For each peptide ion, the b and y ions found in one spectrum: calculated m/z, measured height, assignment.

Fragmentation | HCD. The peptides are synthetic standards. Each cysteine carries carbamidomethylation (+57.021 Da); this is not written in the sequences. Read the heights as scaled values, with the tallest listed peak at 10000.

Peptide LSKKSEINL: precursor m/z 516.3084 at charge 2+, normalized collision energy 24
BEGIN PEAKS
(132.1019, 2646) "y1"
(201.1234, 2375) "b2"
(246.1448, 4189) "y2"
(416.2504, 2059) "y7++"
(450.7611, 7017) "b8++"
(459.7664, 10000) "y8++"
(703.3985, 3464) "y6"
(786.4720, 7388) "b7"
(831.4935, 2598) "y7"
END PEAKS

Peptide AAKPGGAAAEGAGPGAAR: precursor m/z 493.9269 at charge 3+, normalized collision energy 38
BEGIN PEAKS
(143.0815, 1333) "b2"
(175.1190, 6572) "y1"
(236.1373, 6411) "y5++"
(246.1561, 1224) "y2"
(264.6481, 2128) "y6++"
(300.1666, 693) "y7++"
(312.6768, 869) "b8++"
(317.1932, 973) "y3"
(348.1954, 574) "b9++"
(374.2146, 6025) "y4"
(471.2674, 6250) "y5"
(482.2722, 1813) "b6"
(528.2889, 10000) "y6"
(553.3093, 3547) "b7"
(599.3260, 2786) "y7"
(624.3464, 3997) "b8"
(656.3475, 8779) "y8"
(695.3835, 2964) "b9"
(785.3900, 2812) "y9"
(881.4476, 1309) "b11"
END PEAKS

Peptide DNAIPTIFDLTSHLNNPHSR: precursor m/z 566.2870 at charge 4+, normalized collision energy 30
BEGIN PEAKS
(175.1190, 370) "y1"
(200.1086, 162) "y3++"
(230.0771, 8345) "b2"
(262.1510, 376) "y2"
(301.1143, 10000) "b3"
(399.2099, 124) "y3"
(414.1983, 1196) "b4"
(425.8899, 142) "y11+++"
(487.7494, 518) "y8++"
(496.2627, 1624) "y4"
(531.2654, 698) "y9++"
(581.7892, 1123) "y10++"
(610.3056, 738) "y5"
(612.2988, 128) "b6"
(616.9832, 8604) "y16+++"
(638.3312, 1592) "y11++"
(654.6779, 465) "y17+++"
(695.8447, 2377) "y12++"
(724.3485, 1882) "y6"
(769.3790, 6553) "y13++"
(769.8961, 6118) "b14++"
(825.9210, 5259) "y14++"
(826.9175, 2288) "b15++"
(837.4326, 1422) "y7"
(876.4448, 4536) "y15++"
(924.9712, 974) "y16++"
(974.4915, 345) "y8"
(1061.5236, 547) "y9"
(1162.5712, 379) "y10"
END PEAKS

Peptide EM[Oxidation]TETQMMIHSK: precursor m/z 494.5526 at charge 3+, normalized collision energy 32
BEGIN PEAKS
(147.1128, 5420) "y1"
(186.1055, 343) "y3++"
(234.1448, 5874) "y2"
(242.6475, 540) "y4++"
(277.0853, 1876) "b2"
(308.1678, 1357) "y5++"
(371.2037, 9277) "y3"
(373.6880, 775) "y6++"
(378.1329, 831) "b3"
(437.7173, 492) "y7++"
(484.2878, 7354) "y4"
(488.2411, 2084) "y8++"
(552.7625, 529) "y9++"
(603.2863, 937) "y10++"
(608.2232, 546) "b5"
(615.3283, 9956) "y5"
(736.2818, 509) "b6"
(746.3688, 10000) "y6"
(874.4274, 2085) "y7"
(975.4750, 1814) "y8"
END PEAKS

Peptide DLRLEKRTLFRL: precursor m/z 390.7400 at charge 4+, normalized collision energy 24
BEGIN PEAKS
(132.1019, 355) "y1"
(193.1133, 428) "b3++"
(229.1183, 384) "b2"
(288.2030, 264) "y2"
(311.8713, 638) "y7+++"
(314.1767, 267) "b5++"
(385.2194, 1054) "b3"
(392.5801, 668) "y9+++"
(403.2558, 714) "y6++"
(435.2714, 994) "y3"
(444.6139, 10000) "y10+++"
(467.3033, 3420) "y7++"
(482.3085, 4053) "y11+++"
(498.3035, 514) "b4"
(531.8246, 1562) "y8++"
(588.3666, 817) "y9++"
(627.3461, 425) "b5"
END PEAKS

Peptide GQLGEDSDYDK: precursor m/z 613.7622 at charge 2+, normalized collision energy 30
BEGIN PEAKS
(147.1128, 1378) "y1"
(186.0873, 10000) "b2"
(262.1397, 693) "y2"
(299.1714, 1043) "b3"
(425.2031, 1023) "y3"
(521.2222, 1202) "y9++"
(627.2620, 1433) "y5"
(742.2890, 2455) "y6"
(871.3316, 944) "y7"
(928.3530, 9785) "y8"
(1041.4371, 6987) "y9"
END PEAKS

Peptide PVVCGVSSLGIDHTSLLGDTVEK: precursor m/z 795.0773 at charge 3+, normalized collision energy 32
BEGIN PEAKS
(147.1128, 1753) "y1"
(197.1284, 10000) "b2"
(276.1554, 1765) "y2"
(296.1969, 2457) "b3"
(375.2238, 498) "y3"
(456.2275, 854) "b4"
(476.2715, 1602) "y4"
(513.2490, 982) "b5"
(591.2985, 500) "y5"
(600.3170, 299) "y11++"
(612.3174, 672) "b6"
(648.3199, 1429) "y6"
(657.8304, 233) "y12++"
(661.3321, 193) "b13++"
(699.3494, 328) "b7"
(711.8559, 256) "b14++"
(742.8832, 545) "y14++"
(761.4039, 945) "y7"
(786.3815, 228) "b8"
(799.4252, 413) "y15++"
(811.9140, 231) "b16++"
(842.9412, 566) "y16++"
(874.4880, 530) "y8"
(886.4573, 1437) "y17++"
(899.4655, 220) "b9"
(935.9915, 245) "y18++"
(954.4802, 311) "b19++"
(956.4870, 393) "b10"
(961.5201, 1140) "y9"
(964.5022, 1636) "y19++"
(1044.5176, 1835) "y20++"
(1062.5677, 984) "y10"
(1094.0518, 1345) "y21++"
(1143.5859, 389) "y22++"
(1199.6266, 853) "y11"
(1314.6536, 781) "y12"
(1484.7592, 777) "y14"
END PEAKS

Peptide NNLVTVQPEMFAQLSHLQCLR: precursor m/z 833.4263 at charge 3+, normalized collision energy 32
BEGIN PEAKS
(175.1190, 2056) "y1"
(229.0931, 7798) "b2"
(288.2030, 646) "y2"
(342.1772, 6763) "b3"
(441.2456, 1301) "b4"
(448.2337, 850) "y3"
(542.2933, 536) "b5"
(576.2922, 1057) "y4"
(689.3763, 1602) "y5"
(752.3816, 1220) "y12++"
(826.4352, 1923) "y6"
(865.4293, 10000) "y14++"
(913.4672, 2708) "y7"
(929.4586, 946) "y15++"
(978.9927, 901) "y16++"
(1026.5513, 2196) "y8"
(1029.5166, 2708) "y17++"
(1079.0508, 2059) "y18++"
(1154.6099, 1794) "y9"
(1225.6470, 1949) "y10"
(1372.7155, 1677) "y11"
(1729.8513, 3159) "y14"
END PEAKS

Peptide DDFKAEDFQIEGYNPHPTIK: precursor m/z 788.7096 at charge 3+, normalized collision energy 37
BEGIN PEAKS
(147.1128, 2522) "y1"
(231.0612, 1110) "b2"
(260.1969, 2192) "y2"
(298.1818, 688) "y5++"
(346.7081, 383) "y6++"
(361.2445, 1072) "y3"
(378.1296, 1012) "b3"
(458.2973, 10000) "y4"
(506.2245, 693) "b4"
(577.2617, 1842) "b5"
(595.3562, 1129) "y5"
(692.4090, 4385) "y6"
(698.3068, 1383) "b12++"
(706.3043, 2524) "b6"
(806.4519, 635) "y7"
(821.3312, 5229) "b7"
(968.3996, 1306) "b8"
(1026.5367, 2634) "y9"
(1096.4581, 1292) "b9"
(1155.5793, 2257) "y10"
(1268.6633, 1008) "y11"
END PEAKS

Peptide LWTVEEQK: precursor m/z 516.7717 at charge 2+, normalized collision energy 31
BEGIN PEAKS
(147.1128, 1428) "y1"
(275.1714, 1022) "y2"
(300.1707, 2496) "b2"
(401.2183, 306) "b3"
(404.2140, 306) "y3"
(460.2296, 177) "y7++"
(533.2566, 1166) "y4"
(632.3250, 1730) "y5"
(733.3727, 10000) "y6"
(919.4520, 1901) "y7"
END PEAKS

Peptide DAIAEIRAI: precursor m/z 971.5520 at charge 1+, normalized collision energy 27
BEGIN PEAKS
(187.0713, 190) "b2"
(300.1554, 637) "b3"
(359.2401, 606) "y3"
(371.1925, 594) "b4"
(472.3242, 5142) "y4"
(500.2351, 1553) "b5"
(601.3668, 241) "y5"
(613.3192, 418) "b6"
(769.4203, 2441) "b7"
(785.4880, 226) "y7"
(840.4574, 965) "b8"
(856.5251, 10000) "y8"
END PEAKS

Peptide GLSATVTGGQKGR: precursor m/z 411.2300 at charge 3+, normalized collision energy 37
BEGIN PEAKS
(171.1128, 1327) "b2"
(175.1190, 773) "y1"
(232.1404, 829) "y2"
(258.1448, 397) "b3"
(273.1613, 322) "y5++"
(301.6721, 969) "y6++"
(352.1959, 2664) "y7++"
(360.2354, 822) "y3"
(401.7301, 526) "y8++"
(452.2540, 357) "y9++"
(487.7725, 83) "y10++"
(488.2939, 451) "y4"
(529.2855, 72) "b12++"
(545.3154, 1205) "y5"
(602.3369, 5298) "y6"
(687.3672, 297) "b8"
(703.3846, 10000) "y7"
(802.4530, 2051) "y8"
(903.5007, 880) "y9"
END PEAKS